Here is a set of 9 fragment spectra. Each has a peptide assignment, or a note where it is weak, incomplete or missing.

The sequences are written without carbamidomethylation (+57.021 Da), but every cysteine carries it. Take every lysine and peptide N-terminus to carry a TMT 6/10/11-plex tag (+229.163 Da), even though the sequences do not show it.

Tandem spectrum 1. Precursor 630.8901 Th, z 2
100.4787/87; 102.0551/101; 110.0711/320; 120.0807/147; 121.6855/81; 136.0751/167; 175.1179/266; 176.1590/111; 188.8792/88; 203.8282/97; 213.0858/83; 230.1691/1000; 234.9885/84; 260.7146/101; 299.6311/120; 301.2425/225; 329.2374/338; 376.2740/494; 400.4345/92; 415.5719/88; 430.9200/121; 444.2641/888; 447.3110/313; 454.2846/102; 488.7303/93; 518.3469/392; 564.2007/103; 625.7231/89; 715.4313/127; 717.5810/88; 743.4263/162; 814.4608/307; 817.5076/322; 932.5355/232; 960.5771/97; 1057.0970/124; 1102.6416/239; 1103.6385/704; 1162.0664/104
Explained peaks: y1 +K at 376.2740, y2 +A at 447.3110, y3 +A at 518.3469, y5 +WL at 817.5076, y6 +D at 932.5355, b1 +V at 329.2374, b2 +D at 444.2641, b4 +WL at 743.4263, b5 +A at 814.4608, a1 at 301.2425, a4 at 715.4313, cleaved tag at 230.1691
Putative IDs:
1. VDWLAAK (0.70)
Measured neutral mass: 1259.766 Da

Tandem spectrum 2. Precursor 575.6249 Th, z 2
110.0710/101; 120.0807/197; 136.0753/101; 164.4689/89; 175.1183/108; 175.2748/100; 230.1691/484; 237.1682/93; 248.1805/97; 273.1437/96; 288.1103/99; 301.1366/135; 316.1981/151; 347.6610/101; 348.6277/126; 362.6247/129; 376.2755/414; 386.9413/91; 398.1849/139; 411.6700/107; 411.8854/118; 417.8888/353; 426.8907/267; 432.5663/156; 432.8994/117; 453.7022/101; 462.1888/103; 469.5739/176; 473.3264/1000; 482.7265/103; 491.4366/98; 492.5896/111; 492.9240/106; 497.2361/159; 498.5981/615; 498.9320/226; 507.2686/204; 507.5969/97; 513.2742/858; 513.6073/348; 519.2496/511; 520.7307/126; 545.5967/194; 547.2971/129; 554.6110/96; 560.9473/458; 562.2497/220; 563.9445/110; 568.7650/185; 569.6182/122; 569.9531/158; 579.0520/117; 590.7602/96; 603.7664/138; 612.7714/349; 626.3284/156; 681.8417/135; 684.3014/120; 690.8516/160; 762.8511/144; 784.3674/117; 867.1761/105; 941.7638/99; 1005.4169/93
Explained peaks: no assignments
Putative IDs: no reliable match
Measured neutral mass: 1149.235 Da

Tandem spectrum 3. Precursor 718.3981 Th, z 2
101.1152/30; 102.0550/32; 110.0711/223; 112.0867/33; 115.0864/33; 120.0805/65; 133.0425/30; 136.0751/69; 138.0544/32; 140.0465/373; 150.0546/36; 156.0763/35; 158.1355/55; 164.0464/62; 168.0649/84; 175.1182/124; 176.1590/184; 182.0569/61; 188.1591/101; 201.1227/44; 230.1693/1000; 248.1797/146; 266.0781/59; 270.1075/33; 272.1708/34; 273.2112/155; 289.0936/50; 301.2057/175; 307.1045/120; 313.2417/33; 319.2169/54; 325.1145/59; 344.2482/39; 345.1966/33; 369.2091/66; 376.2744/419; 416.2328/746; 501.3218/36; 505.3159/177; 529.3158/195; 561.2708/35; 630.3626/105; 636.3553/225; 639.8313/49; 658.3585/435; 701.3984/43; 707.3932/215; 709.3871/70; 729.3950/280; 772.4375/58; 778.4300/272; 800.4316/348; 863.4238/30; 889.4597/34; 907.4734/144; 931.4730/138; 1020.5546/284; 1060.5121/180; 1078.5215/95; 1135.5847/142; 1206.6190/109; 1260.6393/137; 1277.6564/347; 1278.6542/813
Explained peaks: y1 +K at 376.2744, y2 +E at 505.3159, y4 +CL at 778.4300, y5 +E at 907.4734, y6 +I at 1020.5546, b2 +EG at 416.2328, b3 +I at 529.3158, b4 +E at 658.3585, b6 +CL at 931.4730, b7 +E at 1060.5121, y5-H2O at 889.4597, a3 at 501.3218, a4 at 630.3626, precursor-H2O(2+) at 709.3871, imm(E) at 102.0550, imm(C(cam)) at 133.0425, cleaved tag at 230.1693
Putative IDs:
1. EGIECLEK (0.65)
Measured neutral mass: 1434.782 Da

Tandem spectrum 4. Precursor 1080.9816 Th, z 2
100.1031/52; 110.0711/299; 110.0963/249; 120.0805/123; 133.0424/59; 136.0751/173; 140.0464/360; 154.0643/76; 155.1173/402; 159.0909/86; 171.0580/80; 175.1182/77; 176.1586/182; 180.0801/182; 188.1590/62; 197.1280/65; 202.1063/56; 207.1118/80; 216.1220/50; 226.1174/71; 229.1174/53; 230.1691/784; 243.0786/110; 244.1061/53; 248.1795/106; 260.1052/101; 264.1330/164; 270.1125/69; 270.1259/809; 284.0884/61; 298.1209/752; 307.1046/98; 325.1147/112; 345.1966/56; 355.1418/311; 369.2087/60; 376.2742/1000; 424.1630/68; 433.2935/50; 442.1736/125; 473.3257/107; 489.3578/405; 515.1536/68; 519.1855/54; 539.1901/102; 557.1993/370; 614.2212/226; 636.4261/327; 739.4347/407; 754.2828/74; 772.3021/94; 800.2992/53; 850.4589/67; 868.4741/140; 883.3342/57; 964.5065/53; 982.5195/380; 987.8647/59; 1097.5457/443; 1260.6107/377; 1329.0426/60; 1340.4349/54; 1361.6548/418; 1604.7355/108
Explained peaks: no assignments
Putative IDs: unknown
Measured neutral mass: 2159.949 Da

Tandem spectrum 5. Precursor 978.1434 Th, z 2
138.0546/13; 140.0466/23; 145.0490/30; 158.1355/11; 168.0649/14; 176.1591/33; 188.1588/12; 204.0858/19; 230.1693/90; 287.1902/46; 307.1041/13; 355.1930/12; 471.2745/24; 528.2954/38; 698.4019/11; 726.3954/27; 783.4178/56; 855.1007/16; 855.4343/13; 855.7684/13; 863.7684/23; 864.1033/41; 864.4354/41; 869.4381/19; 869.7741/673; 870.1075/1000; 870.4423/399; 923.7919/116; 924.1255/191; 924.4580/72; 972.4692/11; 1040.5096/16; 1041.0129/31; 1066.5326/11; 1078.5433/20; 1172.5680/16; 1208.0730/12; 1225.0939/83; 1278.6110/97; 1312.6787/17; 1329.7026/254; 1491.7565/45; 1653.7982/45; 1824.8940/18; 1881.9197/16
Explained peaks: no assignments
Putative IDs: unidentified
Measured neutral mass: 1954.272 Da

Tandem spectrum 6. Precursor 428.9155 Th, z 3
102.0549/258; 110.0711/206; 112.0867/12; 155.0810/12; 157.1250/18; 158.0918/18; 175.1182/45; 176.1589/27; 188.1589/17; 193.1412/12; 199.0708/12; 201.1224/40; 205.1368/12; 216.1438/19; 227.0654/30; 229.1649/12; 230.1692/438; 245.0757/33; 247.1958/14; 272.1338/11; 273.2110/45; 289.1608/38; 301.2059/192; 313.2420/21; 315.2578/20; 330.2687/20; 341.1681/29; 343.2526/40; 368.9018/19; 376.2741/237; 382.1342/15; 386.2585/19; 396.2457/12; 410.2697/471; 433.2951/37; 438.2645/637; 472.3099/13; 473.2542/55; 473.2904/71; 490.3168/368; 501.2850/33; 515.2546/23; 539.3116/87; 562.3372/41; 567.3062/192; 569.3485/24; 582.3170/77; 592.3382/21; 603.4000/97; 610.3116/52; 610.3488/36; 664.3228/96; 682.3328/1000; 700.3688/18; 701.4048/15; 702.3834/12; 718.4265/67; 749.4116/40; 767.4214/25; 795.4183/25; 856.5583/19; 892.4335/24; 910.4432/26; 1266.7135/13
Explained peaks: y1 +K at 376.2741, y2 +N at 490.3168, y3 +L at 603.4000, y4 +D at 718.4265, b1 +A at 301.2059, b3 +EH at 567.3062, b4 +D at 682.3328, b5 +L at 795.4183, y2-NH3 at 473.2904, y4-NH3 at 701.4048, b4-H2O at 664.3228, b6-NH3 at 892.4335, a1 at 273.2110, a3 at 539.3116, a5 at 767.4214, int. EHD at 382.1342, imm(E) at 102.0549, imm(H) at 110.0711, cleaved tag at 230.1692
Putative IDs:
1. AEHDLNK (0.85)
Explained intensity: 61%; From protein: TASOR pseudo-PARP domain-containing protein (NEMVEDRAFT_v1g201544, A7RSP9); Protein positions: 110-116; Measured neutral mass: 1283.725 Da

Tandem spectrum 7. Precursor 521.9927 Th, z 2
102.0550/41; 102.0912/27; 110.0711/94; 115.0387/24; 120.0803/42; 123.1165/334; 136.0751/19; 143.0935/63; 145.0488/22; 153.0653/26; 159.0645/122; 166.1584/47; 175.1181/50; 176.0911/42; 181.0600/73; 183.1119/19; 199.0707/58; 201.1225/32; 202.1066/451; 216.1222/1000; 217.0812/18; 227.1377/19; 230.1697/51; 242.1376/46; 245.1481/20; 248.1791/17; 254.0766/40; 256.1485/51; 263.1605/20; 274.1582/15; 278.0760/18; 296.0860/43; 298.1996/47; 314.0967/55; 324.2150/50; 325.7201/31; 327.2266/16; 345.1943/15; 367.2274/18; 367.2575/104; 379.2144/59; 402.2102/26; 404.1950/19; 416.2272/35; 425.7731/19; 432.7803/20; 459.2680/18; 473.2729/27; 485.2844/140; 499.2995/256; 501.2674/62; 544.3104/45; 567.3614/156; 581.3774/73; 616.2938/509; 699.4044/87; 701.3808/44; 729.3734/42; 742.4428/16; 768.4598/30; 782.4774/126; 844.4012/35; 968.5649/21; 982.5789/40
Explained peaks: no assignments
Putative IDs: unassigned
Measured neutral mass: 1041.971 Da

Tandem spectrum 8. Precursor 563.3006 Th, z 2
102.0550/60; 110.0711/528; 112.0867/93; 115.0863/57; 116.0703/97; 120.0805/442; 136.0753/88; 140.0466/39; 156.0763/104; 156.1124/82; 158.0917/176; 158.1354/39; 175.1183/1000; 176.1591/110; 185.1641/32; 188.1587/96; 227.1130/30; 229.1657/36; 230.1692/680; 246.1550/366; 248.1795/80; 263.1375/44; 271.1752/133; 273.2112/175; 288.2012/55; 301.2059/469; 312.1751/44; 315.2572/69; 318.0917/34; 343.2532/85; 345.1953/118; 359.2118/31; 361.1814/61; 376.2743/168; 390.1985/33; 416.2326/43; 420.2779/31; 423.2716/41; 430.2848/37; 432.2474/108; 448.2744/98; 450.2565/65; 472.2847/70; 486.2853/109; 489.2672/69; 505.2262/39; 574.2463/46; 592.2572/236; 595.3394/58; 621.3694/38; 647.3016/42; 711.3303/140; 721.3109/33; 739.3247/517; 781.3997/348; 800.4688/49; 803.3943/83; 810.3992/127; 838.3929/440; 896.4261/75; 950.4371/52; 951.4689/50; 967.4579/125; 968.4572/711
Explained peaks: y1 +R at 175.1183, y2 +I at 288.2012, y5 +SFV at 621.3694, y6 +C at 781.3997, b1 +D at 345.1953, b2 +C at 505.2262, b3 +S at 592.2572, b4 +F at 739.3247, b5 +V at 838.3929, b6 +I at 951.4689, y1-NH3 at 158.0917, y2-NH3 at 271.1752, b3-H2O at 574.2463, b4-H2O at 721.3109, a4 at 711.3303, a5 at 810.3992, imm(R-NH3) at 112.0867, imm(F) at 120.0805, cleaved tag at 230.1692
Putative IDs:
1. DCSFVIR (0.85)
Explained intensity: 49%; Measured neutral mass: 1124.587 Da

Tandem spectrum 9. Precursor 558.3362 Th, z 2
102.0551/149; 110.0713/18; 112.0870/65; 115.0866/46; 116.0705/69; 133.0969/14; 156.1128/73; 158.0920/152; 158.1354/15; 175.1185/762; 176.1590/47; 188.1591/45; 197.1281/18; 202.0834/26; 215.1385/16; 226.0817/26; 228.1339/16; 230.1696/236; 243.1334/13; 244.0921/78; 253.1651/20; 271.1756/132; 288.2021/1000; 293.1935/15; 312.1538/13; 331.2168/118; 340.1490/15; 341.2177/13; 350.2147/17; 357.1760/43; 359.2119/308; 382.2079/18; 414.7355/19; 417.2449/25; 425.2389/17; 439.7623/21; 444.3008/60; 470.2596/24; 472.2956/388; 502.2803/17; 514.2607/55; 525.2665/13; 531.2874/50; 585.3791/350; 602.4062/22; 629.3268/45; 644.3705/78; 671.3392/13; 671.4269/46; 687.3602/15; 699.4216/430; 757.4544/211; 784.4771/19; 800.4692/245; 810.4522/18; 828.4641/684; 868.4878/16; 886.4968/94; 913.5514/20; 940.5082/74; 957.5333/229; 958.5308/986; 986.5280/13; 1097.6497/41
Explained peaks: y1 +R at 175.1185, y2 +I at 288.2021, y3 +E at 417.2449, y4 +N at 531.2874, y5 +I at 644.3705, y6 +L at 757.4544, b1 +E at 359.2119, b2 +L at 472.2956, b3 +I at 585.3791, b4 +N at 699.4216, b5 +E at 828.4641, y1-NH3 at 158.0920, y2-NH3 at 271.1756, y4-NH3 at 514.2607, b5-H2O at 810.4522, a1 at 331.2168, a2 at 444.3008, a4 at 671.4269, a5 at 800.4692, int. EI-CO at 215.1385, int. NE-H2O at 226.0817, int. IN at 228.1339, int. EI at 243.1334, int. NE at 244.0921, int. LIN at 341.2177, int. INE at 357.1760, int. LINE at 470.2596, imm(E) at 102.0551, imm(R-NH3) at 112.0870, cleaved tag at 230.1696
Putative IDs:
1. ELINEIR (0.85)
2. ELLNELR (0.10)
Explained intensity: 73%; Measured neutral mass: 1114.658 Da

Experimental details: The sample was obtained from Nematostella vectensis. Peptides were produced with trypsin as the protease. Acquisition instrument: Q Exactive.